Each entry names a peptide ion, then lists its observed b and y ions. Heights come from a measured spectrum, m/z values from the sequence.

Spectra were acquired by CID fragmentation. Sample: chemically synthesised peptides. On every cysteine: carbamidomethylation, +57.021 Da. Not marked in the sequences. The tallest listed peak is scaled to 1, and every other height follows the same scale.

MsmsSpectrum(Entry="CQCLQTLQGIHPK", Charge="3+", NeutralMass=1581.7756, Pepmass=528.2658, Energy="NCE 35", ms2={191.116: (0.001, "y3 2+"), 244.166: (0.180, "y2"), 276.169: (0.046, "y5 2+"), 289.096: (0.080, "b2"), 340.198: (0.072, "y6 2+"), 381.224: (0.101, "y3"), 396.740: (0.380, "y7 2+"), 447.264: (0.212, "y8 2+"), 449.127: (0.080, "b3"), 494.309: (0.099, "y4"), 511.293: (0.247, "y9 2+"), 551.330: (0.683, "y5"), 562.211: (0.101, "b4"), 567.835: (0.091, "y10 2+"), 647.850: (0.648, "y11 2+"), 670.316: (0.431, "b11 2+"), 679.389: (1.000, "y6"), 690.270: (0.203, "b5"), 718.842: (0.014, "b12 2+"), 791.317: (0.367, "b6"), 792.473: (0.240, "y7"), 893.520: (0.147, "y8"), 904.402: (0.057, "b7"), 1021.579: (0.006, "y9"), 1032.460: (0.005, "b8"), 1089.482: (0.008, "b9"), 1202.566: (0.006, "b10")})

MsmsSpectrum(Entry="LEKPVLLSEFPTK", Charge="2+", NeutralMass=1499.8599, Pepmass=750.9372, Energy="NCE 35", ms2={243.134: (0.012, "b2"), 248.160: (0.004, "y2"), 345.213: (0.057, "y3"), 371.229: (0.026, "b3"), 397.263: (0.001, "b7 2+"), 411.224: (0.001, "y7 2+"), 440.779: (0.002, "b8 2+"), 467.766: (0.001, "y8 2+"), 468.282: (0.006, "b4"), 492.282: (0.102, "y4"), 505.300: (0.001, "b9 2+"), 517.300: (0.001, "y9 2+"), 567.350: (0.030, "b5"), 621.324: (0.089, "y5"), 677.884: (0.001, "b12 2+"), 680.434: (0.058, "b6"), 694.395: (0.024, "y12 2+"), 708.356: (0.182, "y6"), 793.518: (0.091, "b7"), 821.440: (0.125, "y7"), 880.550: (0.016, "b8"), 934.524: (0.097, "y8"), 1009.593: (0.064, "b9"), 1033.593: (0.039, "y9"), 1130.646: (1.000, "y10"), 1156.661: (0.066, "b10"), 1253.714: (0.003, "b11"), 1258.741: (0.037, "y11"), 1354.762: (0.011, "b12"), 1387.783: (0.001, "y12")})

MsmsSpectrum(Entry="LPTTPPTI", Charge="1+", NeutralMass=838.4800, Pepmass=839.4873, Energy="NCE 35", ms2={312.192: (0.009, "b3"), 330.202: (0.068, "y3"), 413.239: (0.019, "b4"), 427.255: (1.000, "y4"), 510.292: (0.023, "b5"), 528.303: (0.095, "y5"), 607.345: (0.005, "b6"), 629.350: (0.011, "y6"), 708.393: (0.060, "b7"), 726.403: (0.122, "y7")})

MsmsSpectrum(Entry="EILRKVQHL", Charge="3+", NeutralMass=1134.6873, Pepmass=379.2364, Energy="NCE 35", ms2={132.102: (0.174, "y1"), 135.084: (0.001, "y2 2+"), 199.113: (0.017, "y3 2+"), 243.134: (0.038, "b2"), 248.648: (0.179, "y4 2+"), 269.161: (0.031, "y2"), 312.695: (0.019, "y5 2+"), 320.711: (0.186, "b5 2+"), 356.218: (0.029, "b3"), 390.746: (0.096, "y6 2+"), 397.219: (0.066, "y3"), 434.274: (0.009, "b7 2+"), 447.288: (0.342, "y7 2+"), 496.288: (0.066, "y4"), 502.804: (1.000, "b8 2+"), 512.319: (0.091, "b4"), 624.383: (0.013, "y5"), 640.414: (0.007, "b5"), 739.482: (0.001, "b6")})

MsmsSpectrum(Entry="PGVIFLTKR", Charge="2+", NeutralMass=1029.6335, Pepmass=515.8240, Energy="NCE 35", ms2={155.081: (0.124, "b2"), 175.119: (0.371, "y1"), 254.150: (0.445, "b3"), 259.176: (0.015, "y4 2+"), 303.214: (0.072, "y2"), 367.234: (0.285, "b4"), 389.253: (0.083, "y6 2+"), 404.262: (0.190, "y3"), 438.787: (0.119, "y7 2+"), 467.298: (0.248, "y8 2+"), 627.386: (0.087, "b6"), 664.414: (1.000, "y5"), 728.434: (0.047, "b7"), 777.498: (0.558, "y6"), 856.529: (0.344, "b8"), 876.567: (0.105, "y7"), 933.588: (0.134, "y8")})

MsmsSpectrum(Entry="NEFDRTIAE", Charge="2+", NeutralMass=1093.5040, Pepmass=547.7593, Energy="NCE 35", ms2={219.098: (0.536, "y2"), 244.093: (0.253, "b2"), 295.169: (0.002, "y5 2+"), 332.182: (0.031, "y3"), 352.682: (0.003, "y6 2+"), 382.172: (0.009, "b6 2+"), 391.161: (0.160, "b3"), 426.217: (0.028, "y7 2+"), 433.229: (0.036, "y4"), 438.714: (0.072, "b7 2+"), 474.233: (0.301, "b8 2+"), 490.738: (0.044, "y8 2+"), 506.188: (0.051, "b4"), 589.330: (0.076, "y5"), 662.289: (0.069, "b5"), 704.357: (0.268, "y6"), 763.337: (0.090, "b6"), 851.426: (0.771, "y7"), 876.421: (1.000, "b7"), 947.458: (0.448, "b8"), 980.468: (0.004, "y8")})

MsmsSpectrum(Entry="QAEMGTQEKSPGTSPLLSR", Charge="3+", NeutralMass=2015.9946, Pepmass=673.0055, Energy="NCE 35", ms2={200.103: (0.018, "b2"), 262.151: (0.048, "y2"), 293.190: (0.087, "y5 2+"), 329.146: (0.077, "b3"), 336.706: (0.039, "y6 2+"), 375.235: (0.085, "y3"), 387.229: (0.021, "y7 2+"), 460.186: (0.061, "b4"), 464.267: (1.000, "y9 2+"), 488.319: (0.086, "y4"), 502.229: (0.049, "b9 2+"), 507.783: (0.680, "y10 2+"), 517.208: (0.027, "b5"), 571.830: (0.309, "y11 2+"), 585.372: (0.747, "y5"), 594.272: (0.045, "b11 2+"), 618.255: (0.086, "b6"), 622.782: (0.076, "b12 2+"), 636.351: (0.267, "y12 2+"), 672.404: (0.036, "y6"), 673.306: (0.019, "b13 2+"), 700.381: (0.197, "y13 2+"), 716.822: (0.071, "b14 2+"), 746.314: (0.104, "b7"), 750.904: (0.209, "y14 2+"), 765.349: (0.019, "b15 2+"), 773.452: (0.242, "y7"), 779.415: (0.758, "y15 2+"), 830.473: (0.308, "y8"), 844.935: (0.515, "y16 2+"), 875.356: (0.067, "b8"), 878.433: (0.030, "b17 2+"), 909.457: (0.767, "y17 2+"), 921.949: (0.027, "b18 2+"), 927.526: (0.940, "y9"), 944.975: (0.126, "y18 2+"), 1003.451: (0.059, "b9"), 1014.558: (0.331, "y10"), 1090.483: (0.082, "b10"), 1142.653: (0.024, "y11"), 1187.536: (0.005, "b11"), 1244.558: (0.002, "b12"), 1345.605: (0.002, "b13"), 1399.754: (0.005, "y13")})

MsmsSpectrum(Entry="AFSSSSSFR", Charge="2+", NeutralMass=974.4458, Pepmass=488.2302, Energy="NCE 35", ms2={175.119: (0.049, "y1"), 219.113: (0.284, "b2"), 292.145: (0.004, "y5 2+"), 306.145: (0.098, "b3"), 322.187: (0.022, "y2"), 335.661: (0.007, "y6 2+"), 379.177: (0.320, "y7 2+"), 393.177: (0.042, "b4"), 409.219: (0.057, "y3"), 452.712: (0.088, "y8 2+"), 480.209: (1.000, "b5"), 496.251: (0.176, "y4"), 567.241: (0.029, "b6"), 583.283: (0.197, "y5"), 654.273: (0.019, "b7"), 670.315: (0.162, "y6"), 757.348: (0.896, "y7"), 801.341: (0.026, "b8"), 904.416: (0.001, "y8")})

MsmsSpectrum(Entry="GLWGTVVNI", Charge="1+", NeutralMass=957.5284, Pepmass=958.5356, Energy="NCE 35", ms2={345.213: (0.023, "y3"), 357.192: (0.095, "b3"), 414.214: (0.073, "b4"), 444.282: (0.050, "y4"), 515.261: (0.106, "b5"), 545.329: (0.038, "y5"), 602.351: (0.119, "y6"), 614.330: (0.768, "b6"), 713.398: (1.000, "b7"), 788.430: (0.471, "y7"), 827.441: (0.980, "b8")})

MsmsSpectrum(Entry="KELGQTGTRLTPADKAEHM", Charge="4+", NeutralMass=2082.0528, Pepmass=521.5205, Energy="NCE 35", ms2={150.058: (0.017, "y1"), 186.118: (0.012, "b3 2+"), 214.629: (0.004, "b4 2+"), 244.102: (0.015, "y4 2+"), 244.111: (0.015, "y6 3+"), 258.145: (0.015, "b2"), 287.117: (0.054, "y2"), 300.141: (0.046, "y8 3+"), 308.150: (0.107, "y5 2+"), 324.514: (0.004, "b9 3+"), 329.182: (0.011, "b6 2+"), 357.693: (0.012, "b7 2+"), 362.208: (0.005, "b10 3+"), 365.663: (0.039, "y6 2+"), 371.229: (0.025, "b3"), 371.518: (0.025, "y10 3+"), 401.182: (0.008, "y7 2+"), 408.217: (0.013, "b8 2+"), 416.160: (0.032, "y3"), 428.242: (0.028, "b12 3+"), 428.250: (0.028, "b4"), 449.708: (0.187, "y8 2+"), 451.921: (0.019, "b13 3+"), 457.235: (0.025, "y12 3+"), 476.242: (0.026, "y13 3+"), 486.267: (0.032, "b9 2+"), 487.197: (0.167, "y4"), 490.263: (0.050, "b14 3+"), 500.232: (0.081, "y9 2+"), 542.809: (0.017, "b10 2+"), 552.611: (0.026, "y15 3+"), 556.309: (0.037, "b5"), 556.641: (0.037, "b16 3+"), 556.774: (0.037, "y10 2+"), 571.618: (0.140, "y16 3+"), 593.333: (0.233, "b11 2+"), 599.655: (0.073, "b17 3+"), 615.292: (0.066, "y5"), 634.824: (0.073, "y11 2+"), 645.341: (1.000, "b18 3+"), 652.327: (0.296, "y18 3+"), 657.357: (0.017, "b6"), 677.378: (0.122, "b13 2+"), 685.348: (0.023, "y12 2+"), 713.859: (0.147, "y13 2+"), 730.319: (0.076, "y6"), 734.891: (0.288, "b14 2+"), 764.383: (0.196, "y14 2+"), 798.939: (0.011, "b15 2+"), 801.356: (0.027, "y7"), 815.426: (0.015, "b8"), 828.412: (0.033, "y15 2+"), 834.457: (0.008, "b16 2+"), 856.923: (0.251, "y16 2+"), 898.409: (0.157, "y8"), 913.465: (0.025, "y17 2+"), 967.508: (0.001, "b18 2+"), 971.527: (0.001, "b9"), 977.986: (0.001, "y18 2+"), 999.456: (0.010, "y9"), 1084.611: (0.003, "b10"), 1112.541: (0.002, "y10"), 1185.659: (0.004, "b11"), 1268.642: (0.001, "y11"), 1369.689: (0.001, "y12"), 1426.711: (0.002, "y13"), 1468.775: (0.001, "b14")})